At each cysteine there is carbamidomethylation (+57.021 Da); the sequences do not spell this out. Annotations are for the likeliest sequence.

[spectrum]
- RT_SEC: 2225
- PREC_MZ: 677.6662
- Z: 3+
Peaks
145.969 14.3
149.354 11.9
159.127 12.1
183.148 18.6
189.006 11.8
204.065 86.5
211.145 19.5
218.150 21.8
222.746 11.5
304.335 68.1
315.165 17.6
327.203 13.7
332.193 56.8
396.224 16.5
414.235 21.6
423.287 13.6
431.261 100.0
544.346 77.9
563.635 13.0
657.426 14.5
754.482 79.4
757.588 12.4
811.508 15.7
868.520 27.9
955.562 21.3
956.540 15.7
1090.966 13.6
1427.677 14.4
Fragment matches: 218.15 y2 +AK, 332.19 y3 +N, 431.26 y4 +V, 544.35 y5 +I, 657.43 y6 +L, 754.48 y7 +P, 811.51 y8 +G, 868.52 y9 +G, 955.56 y10 +S, 315.17 b3 +EGK, 414.24 b4 +V, 396.22 b4-H2O, 183.15 internal PL-CO, 211.15 internal PL, 327.20 internal IVN
Best candidate: EGKVDSCQGDSGGPLIVNAK (prob. 99%)
Modifications: only the fixed ones | Chemical formula: C83H139N25O32S | Organism: Anopheles gambiae | Observed mass: 2029.977 Da

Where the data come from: This sample is of Anopheles gambiae str. PEST origin. The study asks which steroid hormones control female post-mating biology in Anopheles gambiae and identifies a male-specific ecdysteroid (3D20E) and its activating phosphatase. For proteomics, 15N-labelled virgin females were mated to unlabelled males, and female atria were collected at 3, 12 and 24 hours post-mating, alongside virgin atria and virgin male accessory glands, to identify male ejaculate proteins. Soluble (supernatant) and insoluble (pellet) fractions were analysed separately. The sample: material: female atrium (lower reproductive tract); treatment: mated to unlabelled male; time: 24 hours post-mating; extract: pellet (insoluble fraction). enzyme=trypsin. Peptides were fragmented with HCD and the spectra were recorded on Q Exactive HF.